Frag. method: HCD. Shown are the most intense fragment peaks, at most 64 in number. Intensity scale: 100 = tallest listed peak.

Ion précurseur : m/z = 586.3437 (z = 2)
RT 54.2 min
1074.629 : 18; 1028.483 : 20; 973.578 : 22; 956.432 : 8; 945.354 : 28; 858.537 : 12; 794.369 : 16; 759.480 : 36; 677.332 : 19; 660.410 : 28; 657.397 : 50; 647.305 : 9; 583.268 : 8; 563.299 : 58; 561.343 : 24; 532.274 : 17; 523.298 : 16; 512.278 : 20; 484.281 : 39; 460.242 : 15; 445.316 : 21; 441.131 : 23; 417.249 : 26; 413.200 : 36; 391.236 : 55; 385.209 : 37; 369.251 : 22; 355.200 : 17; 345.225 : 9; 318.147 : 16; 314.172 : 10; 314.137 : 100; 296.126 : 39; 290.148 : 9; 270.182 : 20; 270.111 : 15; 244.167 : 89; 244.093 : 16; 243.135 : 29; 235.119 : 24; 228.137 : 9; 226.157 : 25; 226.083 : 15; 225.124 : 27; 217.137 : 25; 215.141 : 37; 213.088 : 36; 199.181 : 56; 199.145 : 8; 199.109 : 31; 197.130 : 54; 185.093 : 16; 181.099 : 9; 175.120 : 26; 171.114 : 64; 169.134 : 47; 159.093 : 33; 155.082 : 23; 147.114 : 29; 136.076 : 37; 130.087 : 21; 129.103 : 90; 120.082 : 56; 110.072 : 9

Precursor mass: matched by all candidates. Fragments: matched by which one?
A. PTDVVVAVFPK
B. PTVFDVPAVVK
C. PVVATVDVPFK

The answer is A, PTDVVVAVFPK. Count of matched b and y ions: 11 for A, 4 for B and 4 for C.

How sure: near certain
Annotation: 120.082 = immonium F; 129.103 = y1-H2O; 130.087 = y1-NH3; 147.114 = y1; 171.114 = a2; 181.099 = b2-H2O; 199.109 = b2; 226.157 = y2-H2O; 244.167 = y2; 270.182 = internal VVA; 296.126 = b3-H2O; 314.137 = b3; 314.172 = internal DVV; 369.251 = internal VVVA; 391.236 = y3; 417.249 = internal VAVF; 484.281 = a5; 512.278 = b5; 561.343 = y5; 660.410 = y6; 759.480 = y7; 973.578 = y9; 1074.629 = y10